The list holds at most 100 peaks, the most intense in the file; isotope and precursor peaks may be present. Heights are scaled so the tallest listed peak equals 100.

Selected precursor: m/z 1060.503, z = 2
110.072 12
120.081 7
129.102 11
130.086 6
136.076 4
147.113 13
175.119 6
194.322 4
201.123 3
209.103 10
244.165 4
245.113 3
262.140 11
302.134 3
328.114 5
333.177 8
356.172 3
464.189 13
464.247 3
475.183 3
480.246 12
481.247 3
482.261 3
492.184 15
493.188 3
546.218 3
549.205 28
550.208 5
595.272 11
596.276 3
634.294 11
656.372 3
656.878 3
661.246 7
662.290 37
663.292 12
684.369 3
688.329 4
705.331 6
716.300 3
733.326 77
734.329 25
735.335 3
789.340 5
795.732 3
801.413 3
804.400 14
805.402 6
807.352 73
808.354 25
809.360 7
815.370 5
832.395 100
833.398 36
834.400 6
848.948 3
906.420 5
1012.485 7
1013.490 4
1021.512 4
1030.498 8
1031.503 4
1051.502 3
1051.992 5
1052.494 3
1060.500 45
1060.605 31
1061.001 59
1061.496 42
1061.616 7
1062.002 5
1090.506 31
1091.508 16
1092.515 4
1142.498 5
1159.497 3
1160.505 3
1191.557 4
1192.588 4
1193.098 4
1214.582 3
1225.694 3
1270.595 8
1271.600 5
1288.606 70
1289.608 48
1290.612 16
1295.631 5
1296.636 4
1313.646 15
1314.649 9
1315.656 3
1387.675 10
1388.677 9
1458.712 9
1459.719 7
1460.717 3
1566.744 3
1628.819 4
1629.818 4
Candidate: [Gln->pyro-Glu]-QENHGLAVPTPSVPDDFADK (confidence 99%)
PTMs: cyclisation to pyroglutamate on the N-terminus
Formula: C93H138N24O33
Calculated monoisotopic mass: 2118.9858 Da
Matched intensity: 90%
Bonds covered: 14 of 19
Source protein: Uncharacterized protein C6orf132 (C6orf132, Q5T0Z8)
Residues: 87-106
Residues the ladder does not order: Q1-H4, P11-S12, P14-D15
Identified fragments: H immonium = 110.072 | F immonium = 120.081 | y1-H2O = 129.102 | y1-NH3 = 130.086 | y1 = 147.113 | y2-NH3 = 245.113 | y2 = 262.140 | int(PDD) = 328.114 | y3 = 333.177 | a4 = 464.189 | int(PDDF) = 475.183 | y4 = 480.246 | y4 13C = 481.247 | int(PTPSV) = 482.261 | b4 = 492.184 | b4 13C = 493.188 | int(PDDFA) = 546.218 | b5 = 549.205 | b5 13C = 550.208 | y5 = 595.272 | y5 13C = 596.276 | a6 = 634.294 | int(PDDFAD) = 661.246 | b6 = 662.290 | b6 13C = 663.292 | a7 = 705.331 | b7-NH3 = 716.300 | b7 = 733.326 | b7 13C = 734.329 | b7 13C2 = 735.335 | y7-H2O = 789.340 | a8 = 804.400 | a8 13C = 805.402 | y7 = 807.352 | y7 13C = 808.354 | y7 13C2 = 809.360 | b8-NH3 = 815.370 | b8 = 832.395 | b8 13C = 833.398 | b8 13C2 = 834.400 | y8 = 906.420 | b10-H2O = 1012.485 | b10-H2O 13C = 1013.490 | b10 = 1030.498 | b10 13C = 1031.503 | precursor-H2O^2 = 1051.502 | precursor-NH3^2 = 1051.992 | precursor-NH3^2 13C = 1052.494 | precursor^2 = 1060.500 | precursor^2 13C = 1061.001 | precursor^2 13C2 = 1061.496 | precursor^2 13C3 = 1062.002 | y10 = 1090.506 | y10 13C = 1091.508 | y10 13C2 = 1092.515 | y11 = 1191.557 | b12 = 1214.582 | y12-H2O = 1270.595 | y12-H2O 13C = 1271.600 | y12 = 1288.606 | y12 13C = 1289.608 | y12 13C2 = 1290.612 | b13-H2O = 1295.631 | b13-H2O 13C = 1296.636 | b13 = 1313.646 | b13 13C = 1314.649 | b13 13C2 = 1315.656 | y13 = 1387.675 | y13 13C = 1388.677 | y14 = 1458.712 | y14 13C = 1459.719 | y14 13C2 = 1460.717 | y16 = 1628.819 | y16 13C = 1629.818

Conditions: Sample source (organism): Homo sapiens. Experimental condition: material: saliva; clinical group: healthy; fraction: 5. Fragmentation = HCD.